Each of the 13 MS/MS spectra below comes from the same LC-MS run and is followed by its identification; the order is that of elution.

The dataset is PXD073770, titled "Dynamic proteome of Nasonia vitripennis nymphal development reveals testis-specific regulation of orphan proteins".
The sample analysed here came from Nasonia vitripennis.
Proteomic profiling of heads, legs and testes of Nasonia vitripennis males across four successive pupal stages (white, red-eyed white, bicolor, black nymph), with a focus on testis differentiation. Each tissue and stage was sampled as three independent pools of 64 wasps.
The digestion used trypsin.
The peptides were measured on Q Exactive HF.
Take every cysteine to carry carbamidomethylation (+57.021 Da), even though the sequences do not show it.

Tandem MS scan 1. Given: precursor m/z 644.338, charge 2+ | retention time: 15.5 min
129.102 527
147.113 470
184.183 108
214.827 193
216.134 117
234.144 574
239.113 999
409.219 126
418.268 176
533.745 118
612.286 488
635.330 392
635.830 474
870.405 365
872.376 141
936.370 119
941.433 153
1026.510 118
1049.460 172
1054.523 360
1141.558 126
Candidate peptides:
1) EQQNRVDALSK | highly likely, 90%
Backbone bonds with an ion: 4 of 10
Peak assignments:
129.102 527 y(1)-H2O
147.113 470 y(1)
184.183 108 ?
214.827 193 ?
216.134 117 y(2)-H2O
234.144 574 y(2)
239.113 999 ?
409.219 126 ?
418.268 176 y(4)
533.745 118 ?
612.286 488 ?
635.330 392 prec-H2O++
635.830 474 prec-NH3++
870.405 365 b(7)
872.376 141 ?
936.370 119 ?
941.433 153 b(8)
1026.510 118 ?
1049.460 172 ?
1054.523 360 b(9)
1141.558 126 b(10)

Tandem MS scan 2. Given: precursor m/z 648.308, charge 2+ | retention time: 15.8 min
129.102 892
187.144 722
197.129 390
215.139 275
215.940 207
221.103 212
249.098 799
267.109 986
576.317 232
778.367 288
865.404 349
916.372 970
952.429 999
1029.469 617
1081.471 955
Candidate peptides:
1) LTESSSDTSVNR | highly likely, 90%
Backbone bonds with an ion: 5 of 11
Peak assignments:
129.102 892 ?
187.144 722 a(2)
197.129 390 b(2)-H2O
215.139 275 b(2)
215.940 207 ?
221.103 212 ?
249.098 799 ?
267.109 986 ?
576.317 232 y(5)
778.367 288 y(7)
865.404 349 y(8)
916.372 970 ?
952.429 999 y(9)
1029.469 617 ?
1081.471 955 y(10)

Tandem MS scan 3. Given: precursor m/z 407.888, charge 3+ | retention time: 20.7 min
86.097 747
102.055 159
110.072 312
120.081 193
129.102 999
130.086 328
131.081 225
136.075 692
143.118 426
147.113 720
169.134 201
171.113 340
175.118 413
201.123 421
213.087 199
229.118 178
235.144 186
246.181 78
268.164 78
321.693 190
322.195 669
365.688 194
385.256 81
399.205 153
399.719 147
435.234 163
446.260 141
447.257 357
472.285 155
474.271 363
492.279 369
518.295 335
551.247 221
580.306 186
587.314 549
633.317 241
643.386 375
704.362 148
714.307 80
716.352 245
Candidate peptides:
1) KYLSPDASNVK | almost certain, 99%
Backbone bonds with an ion: 6 of 10
Peak assignments:
86.097 747 immonium L/I
102.055 159 ?
110.072 312 ?
120.081 193 ?
129.102 999 y(1)-H2O
130.086 328 y(1)-NH3
131.081 225 ?
136.075 692 immonium Y
143.118 426 ?
147.113 720 y(1)
169.134 201 ?
171.113 340 ?
175.118 413 ?
201.123 421 ?
213.087 199 ?
229.118 178 ?
235.144 186 ?
246.181 78 y(2)
268.164 78 ?
321.693 190 ?
322.195 669 ?
365.688 194 y(7)++
385.256 81 ?
399.205 153 ?
399.719 147 ?
435.234 163 ?
446.260 141 ?
447.257 357 y(4)
472.285 155 ?
474.271 363 b(4)-H2O
492.279 369 b(4)
518.295 335 y(5)
551.247 221 ?
580.306 186 ?
587.314 549 ?
633.317 241 y(6)
643.386 375 ?
704.362 148 b(6)
714.307 80 ?
716.352 245 ?

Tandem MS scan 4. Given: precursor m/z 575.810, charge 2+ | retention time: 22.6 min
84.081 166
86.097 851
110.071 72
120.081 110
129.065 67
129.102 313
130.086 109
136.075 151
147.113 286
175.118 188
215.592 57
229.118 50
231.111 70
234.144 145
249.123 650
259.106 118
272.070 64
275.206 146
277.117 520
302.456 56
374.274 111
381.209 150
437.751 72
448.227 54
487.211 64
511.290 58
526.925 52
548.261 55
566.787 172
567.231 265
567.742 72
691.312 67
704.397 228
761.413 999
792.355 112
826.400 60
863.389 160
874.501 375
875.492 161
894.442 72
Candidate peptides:
1) EFIGGGTDVKK | almost certain, 99%
Backbone bonds with an ion: 7 of 10
Peak assignments:
84.081 166 immonium K-NH3
86.097 851 immonium L/I
110.071 72 ?
120.081 110 immonium F
129.065 67 ?
129.102 313 y(1)-H2O
130.086 109 y(1)-NH3
136.075 151 ?
147.113 286 y(1)
175.118 188 ?
215.592 57 ?
229.118 50 ?
231.111 70 ?
234.144 145 ?
249.123 650 a(2)
259.106 118 b(2)-H2O
272.070 64 ?
275.206 146 y(2)
277.117 520 b(2)
302.456 56 ?
374.274 111 y(3)
381.209 150 y(8)++
437.751 72 y(9)++
448.227 54 ?
487.211 64 ?
511.290 58 y(10)++
526.925 52 ?
548.261 55 ?
566.787 172 ?
567.231 265 ?
567.742 72 ?
691.312 67 ?
704.397 228 y(7)
761.413 999 y(8)
792.355 112 ?
826.400 60 ?
863.389 160 ?
874.501 375 y(9)
875.492 161 ?
894.442 72 ?

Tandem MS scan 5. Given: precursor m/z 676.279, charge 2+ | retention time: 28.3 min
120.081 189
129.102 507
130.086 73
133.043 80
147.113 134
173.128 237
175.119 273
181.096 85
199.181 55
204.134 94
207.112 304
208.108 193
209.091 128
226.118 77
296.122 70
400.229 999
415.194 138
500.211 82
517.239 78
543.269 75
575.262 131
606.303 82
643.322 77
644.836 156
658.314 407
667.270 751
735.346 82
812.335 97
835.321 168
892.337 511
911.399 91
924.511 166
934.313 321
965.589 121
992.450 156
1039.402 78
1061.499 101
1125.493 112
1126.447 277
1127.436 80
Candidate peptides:
1) QPSFGCCDPQR | almost certain, 99%
Backbone bonds with an ion: 6 of 10
Peak assignments:
120.081 189 immonium F
129.102 507 ?
130.086 73 ?
133.043 80 immonium C(cam)
147.113 134 ?
173.128 237 ?
175.119 273 y(1)
181.096 85 ?
199.181 55 ?
204.134 94 ?
207.112 304 ?
208.108 193 b(2)-H2O
209.091 128 b(2)-NH3
226.118 77 b(2)
296.122 70 b(3)-NH3
400.229 999 y(3)
415.194 138 ?
500.211 82 b(5)-NH3
517.239 78 b(5)
543.269 75 ?
575.262 131 ?
606.303 82 ?
643.322 77 ?
644.836 156 ?
658.314 407 ?
667.270 751 prec-H2O++
735.346 82 ?
812.335 97 ?
835.321 168 y(6)
892.337 511 y(7)
911.399 91 ?
924.511 166 ?
934.313 321 b(8)-H2O
965.589 121 ?
992.450 156 ?
1039.402 78 y(8)
1061.499 101 ?
1125.493 112 ?
1126.447 277 y(9)
1127.436 80 ?

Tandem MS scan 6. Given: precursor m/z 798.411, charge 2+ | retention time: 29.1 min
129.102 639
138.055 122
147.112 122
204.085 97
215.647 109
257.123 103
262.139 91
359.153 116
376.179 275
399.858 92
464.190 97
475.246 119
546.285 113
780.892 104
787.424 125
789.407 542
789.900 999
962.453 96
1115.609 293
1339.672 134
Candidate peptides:
1) QQSHSIQGLAAVNDK | almost certain, 99%
Backbone bonds with an ion: 8 of 14
Peak assignments:
129.102 639 y(1)-H2O
138.055 122 ?
147.112 122 y(1)
204.085 97 ?
215.647 109 ?
257.123 103 b(2)
262.139 91 y(2)
359.153 116 y(3)-NH3
376.179 275 y(3)
399.858 92 ?
464.190 97 b(4)-NH3
475.246 119 y(4)
546.285 113 y(5)
780.892 104 ?
787.424 125 y(8)
789.407 542 prec-H2O++
789.900 999 prec-NH3++
962.453 96 b(9)-NH3
1115.609 293 y(11)
1339.672 134 y(13)

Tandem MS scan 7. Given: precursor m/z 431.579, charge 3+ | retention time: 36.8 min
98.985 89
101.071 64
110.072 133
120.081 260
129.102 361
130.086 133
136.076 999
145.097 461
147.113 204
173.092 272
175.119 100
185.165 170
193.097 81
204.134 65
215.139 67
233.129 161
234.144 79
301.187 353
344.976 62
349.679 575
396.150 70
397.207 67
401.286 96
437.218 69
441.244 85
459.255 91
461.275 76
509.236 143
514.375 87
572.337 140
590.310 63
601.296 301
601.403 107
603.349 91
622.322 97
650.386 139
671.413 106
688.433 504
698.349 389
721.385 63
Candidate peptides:
1) IEEHIVIGTPGK | almost certain, 98%
Backbone bonds with an ion: 8 of 11
Peak assignments:
98.985 89 ?
101.071 64 ?
110.072 133 immonium H
120.081 260 ?
129.102 361 y(1)-H2O
130.086 133 y(1)-NH3
136.076 999 ?
145.097 461 ?
147.113 204 y(1)
173.092 272 ?
175.119 100 ?
185.165 170 ?
193.097 81 ?
204.134 65 y(2)
215.139 67 a(2)
233.129 161 ?
234.144 79 ?
301.187 353 y(3)
344.976 62 ?
349.679 575 ?
396.150 70 internal EEH
397.207 67 ?
401.286 96 ?
437.218 69 ?
441.244 85 y(5)-H2O
459.255 91 y(5)
461.275 76 y(9)++
509.236 143 b(4)
514.375 87 ?
572.337 140 y(6)
590.310 63 ?
601.296 301 ?
601.403 107 ?
603.349 91 ?
622.322 97 b(5)
650.386 139 ?
671.413 106 y(7)
688.433 504 ?
698.349 389 ?
721.385 63 b(6)

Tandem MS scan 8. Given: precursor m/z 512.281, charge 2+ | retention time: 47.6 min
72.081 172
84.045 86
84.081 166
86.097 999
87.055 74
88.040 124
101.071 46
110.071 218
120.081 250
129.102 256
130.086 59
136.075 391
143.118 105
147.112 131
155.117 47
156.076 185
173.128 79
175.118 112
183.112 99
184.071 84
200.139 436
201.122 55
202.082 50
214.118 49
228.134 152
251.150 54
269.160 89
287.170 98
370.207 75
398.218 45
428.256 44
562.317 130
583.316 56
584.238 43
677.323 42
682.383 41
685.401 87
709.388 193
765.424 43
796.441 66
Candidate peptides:
1) NLNVNVTIH | almost certain, 99%
Backbone bonds with an ion: 6 of 8
Peak assignments:
72.081 172 immonium V
84.045 86 ?
84.081 166 ?
86.097 999 immonium L/I
87.055 74 a(1)
88.040 124 ?
101.071 46 ?
110.071 218 immonium H
120.081 250 ?
129.102 256 ?
130.086 59 ?
136.075 391 ?
143.118 105 ?
147.112 131 ?
155.117 47 ?
156.076 185 y(1)
173.128 79 internal VT-CO
175.118 112 ?
183.112 99 internal VT-H2O
184.071 84 ?
200.139 436 a(2)
201.122 55 internal VT
202.082 50 ?
214.118 49 internal NV
228.134 152 b(2)
251.150 54 y(2)-H2O
269.160 89 y(2)
287.170 98 ?
370.207 75 y(3)
398.218 45 ?
428.256 44 ?
562.317 130 ?
583.316 56 y(5)
584.238 43 ?
677.323 42 ?
682.383 41 y(6)
685.401 87 ?
709.388 193 ?
765.424 43 ?
796.441 66 ?

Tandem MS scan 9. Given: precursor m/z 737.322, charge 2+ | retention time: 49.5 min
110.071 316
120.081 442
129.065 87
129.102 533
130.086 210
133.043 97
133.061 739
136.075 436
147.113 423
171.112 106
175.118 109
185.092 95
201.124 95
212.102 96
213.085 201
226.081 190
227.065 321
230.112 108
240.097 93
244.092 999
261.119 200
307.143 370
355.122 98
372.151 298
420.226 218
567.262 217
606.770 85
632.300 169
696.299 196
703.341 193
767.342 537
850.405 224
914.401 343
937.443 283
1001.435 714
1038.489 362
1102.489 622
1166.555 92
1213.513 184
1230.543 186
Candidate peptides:
1) DQQTSFAEM[Oxidation]LCK | almost certain, 99%
Backbone bonds with an ion: 10 of 11
Peak assignments:
110.071 316 ?
120.081 442 immonium F
129.065 87 ?
129.102 533 y(1)-H2O
130.086 210 y(1)-NH3
133.043 97 immonium C(cam)
133.061 739 ?
136.075 436 ?
147.113 423 y(1)
171.112 106 ?
175.118 109 ?
185.092 95 ?
201.124 95 ?
212.102 96 internal QT-H2O
213.085 201 ?
226.081 190 b(2)-H2O
227.065 321 b(2)-NH3
230.112 108 internal QT
240.097 93 ?
244.092 999 b(2)
261.119 200 ?
307.143 370 y(2)
355.122 98 b(3)-NH3
372.151 298 b(3)
420.226 218 y(3)
567.262 217 y(4)
606.770 85 y(10)-H2O++
632.300 169 y(5)-CH4SO
696.299 196 y(5)
703.341 193 y(6)-CH4SO
767.342 537 y(6)
850.405 224 y(7)-CH4SO
914.401 343 y(7)
937.443 283 y(8)-CH4SO
1001.435 714 y(8)
1038.489 362 y(9)-CH4SO
1102.489 622 y(9)
1166.555 92 ?
1213.513 184 y(10)-NH3
1230.543 186 y(10)

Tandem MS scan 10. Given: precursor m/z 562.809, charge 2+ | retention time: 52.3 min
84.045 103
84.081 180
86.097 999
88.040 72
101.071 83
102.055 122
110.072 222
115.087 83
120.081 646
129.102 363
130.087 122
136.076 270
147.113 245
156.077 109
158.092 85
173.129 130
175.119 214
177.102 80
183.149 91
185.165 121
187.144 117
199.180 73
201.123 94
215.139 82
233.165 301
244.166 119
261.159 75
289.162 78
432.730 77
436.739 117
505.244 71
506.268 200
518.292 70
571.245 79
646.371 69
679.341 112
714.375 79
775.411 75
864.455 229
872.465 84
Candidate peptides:
1) IFGKDFLER | almost certain, 98%
Backbone bonds with an ion: 4 of 8
Peak assignments:
84.045 103 immonium E-H2O
84.081 180 immonium K-NH3
86.097 999 immonium L/I
88.040 72 immonium D
101.071 83 ?
102.055 122 immonium E
110.072 222 ?
115.087 83 ?
120.081 646 immonium F
129.102 363 ?
130.087 122 ?
136.076 270 ?
147.113 245 ?
156.077 109 ?
158.092 85 y(1)-NH3
173.129 130 ?
175.119 214 y(1)
177.102 80 ?
183.149 91 ?
185.165 121 ?
187.144 117 ?
199.180 73 ?
201.123 94 ?
215.139 82 ?
233.165 301 a(2)
244.166 119 ?
261.159 75 b(2)
289.162 78 ?
432.730 77 y(7)++
436.739 117 ?
505.244 71 ?
506.268 200 y(8)++
518.292 70 ?
571.245 79 ?
646.371 69 ?
679.341 112 y(5)
714.375 79 ?
775.411 75 ?
864.455 229 y(7)
872.465 84 ?

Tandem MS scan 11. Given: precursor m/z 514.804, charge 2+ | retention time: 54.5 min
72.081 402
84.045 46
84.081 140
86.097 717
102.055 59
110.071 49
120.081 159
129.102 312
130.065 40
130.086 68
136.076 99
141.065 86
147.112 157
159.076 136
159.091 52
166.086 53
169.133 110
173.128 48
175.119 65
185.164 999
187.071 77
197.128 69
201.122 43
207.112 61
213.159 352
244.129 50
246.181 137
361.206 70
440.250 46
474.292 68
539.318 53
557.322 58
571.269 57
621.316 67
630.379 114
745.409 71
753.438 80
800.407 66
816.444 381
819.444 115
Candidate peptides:
1) LVADGVLDVK | almost certain, 99%
Backbone bonds with an ion: 7 of 9
Peak assignments:
72.081 402 immonium V
84.045 46 ?
84.081 140 immonium K-NH3
86.097 717 immonium L/I
102.055 59 ?
110.071 49 ?
120.081 159 ?
129.102 312 y(1)-H2O
130.065 40 ?
130.086 68 y(1)-NH3
136.076 99 ?
141.065 86 ?
147.112 157 y(1)
159.076 136 internal AD-CO
159.091 52 ?
166.086 53 ?
169.133 110 ?
173.128 48 ?
175.119 65 ?
185.164 999 a(2)
187.071 77 internal AD
197.128 69 ?
201.122 43 ?
207.112 61 ?
213.159 352 b(2)
244.129 50 ?
246.181 137 y(2)
361.206 70 y(3)
440.250 46 ?
474.292 68 y(4)
539.318 53 ?
557.322 58 ?
571.269 57 ?
621.316 67 ?
630.379 114 y(6)
745.409 71 y(7)
753.438 80 ?
800.407 66 ?
816.444 381 y(8)
819.444 115 ?

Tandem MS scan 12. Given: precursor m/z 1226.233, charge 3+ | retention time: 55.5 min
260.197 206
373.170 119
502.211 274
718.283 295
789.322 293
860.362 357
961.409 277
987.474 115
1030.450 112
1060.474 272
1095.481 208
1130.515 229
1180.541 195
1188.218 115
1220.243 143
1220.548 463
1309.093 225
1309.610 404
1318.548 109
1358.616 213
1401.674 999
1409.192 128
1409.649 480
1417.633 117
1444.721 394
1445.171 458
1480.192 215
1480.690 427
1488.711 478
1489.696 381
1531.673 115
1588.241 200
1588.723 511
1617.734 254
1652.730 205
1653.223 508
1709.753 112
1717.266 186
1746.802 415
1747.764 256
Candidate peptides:
1) DKEESEAATVEEVNGDKVEESPESEEQAEEIIK | almost certain, 99%
Backbone bonds with an ion: 19 of 32
Peak assignments:
260.197 206 y(2)
373.170 119 b(3)
502.211 274 b(4)
718.283 295 b(6)
789.322 293 b(7)
860.362 357 b(8)
961.409 277 b(9)
987.474 115 y(17)++
1030.450 112 b(19)++
1060.474 272 b(10)
1095.481 208 ?
1130.515 229 y(20)++
1180.541 195 ?
1188.218 115 ?
1220.243 143 prec-H2O+++
1220.548 463 prec-NH3+++
1309.093 225 y(23)++
1309.610 404 ?
1318.548 109 b(12)
1358.616 213 y(24)++
1401.674 999 y(12)
1409.192 128 ?
1409.649 480 ?
1417.633 117 b(13)
1444.721 394 ?
1445.171 458 ?
1480.192 215 y(27)++
1480.690 427 y(27)++ isotope
1488.711 478 y(13)
1489.696 381 ?
1531.673 115 b(14)
1588.241 200 y(29)++
1588.723 511 b(15)
1617.734 254 y(14)
1652.730 205 b(30)++
1653.223 508 b(30)++ isotope
1709.753 112 ?
1717.266 186 y(31)++
1746.802 415 y(15)
1747.764 256 ?

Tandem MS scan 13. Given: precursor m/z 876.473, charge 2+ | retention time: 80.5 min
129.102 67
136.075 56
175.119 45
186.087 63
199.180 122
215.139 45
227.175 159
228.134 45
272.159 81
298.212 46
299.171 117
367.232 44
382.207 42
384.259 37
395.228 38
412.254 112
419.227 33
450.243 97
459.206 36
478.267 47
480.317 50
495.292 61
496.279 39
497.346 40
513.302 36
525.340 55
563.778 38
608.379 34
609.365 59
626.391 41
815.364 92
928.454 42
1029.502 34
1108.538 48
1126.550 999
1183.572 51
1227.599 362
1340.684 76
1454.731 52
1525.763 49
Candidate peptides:
1) LLANLTPTLSYDQFR | almost certain, 99%
Backbone bonds with an ion: 10 of 14
Peak assignments:
129.102 67 ?
136.075 56 immonium Y
175.119 45 y(1)
186.087 63 internal AN
199.180 122 a(2)
215.139 45 internal LT
227.175 159 b(2)
228.134 45 internal NL
272.159 81 ?
298.212 46 b(3)
299.171 117 internal LAN
367.232 44 ?
382.207 42 ?
384.259 37 a(4)
395.228 38 b(4)-NH3
412.254 112 b(4)
419.227 33 ?
450.243 97 y(3)
459.206 36 ?
478.267 47 ?
480.317 50 ?
495.292 61 ?
496.279 39 ?
497.346 40 a(5)
513.302 36 ?
525.340 55 b(5)
563.778 38 y(9)++
608.379 34 b(6)-H2O
609.365 59 b(6)-NH3
626.391 41 b(6)
815.364 92 y(6)
928.454 42 y(7)
1029.502 34 y(8)
1108.538 48 y(9)-H2O
1126.550 999 y(9)
1183.572 51 ?
1227.599 362 y(10)
1340.684 76 y(11)
1454.731 52 y(12)
1525.763 49 y(13)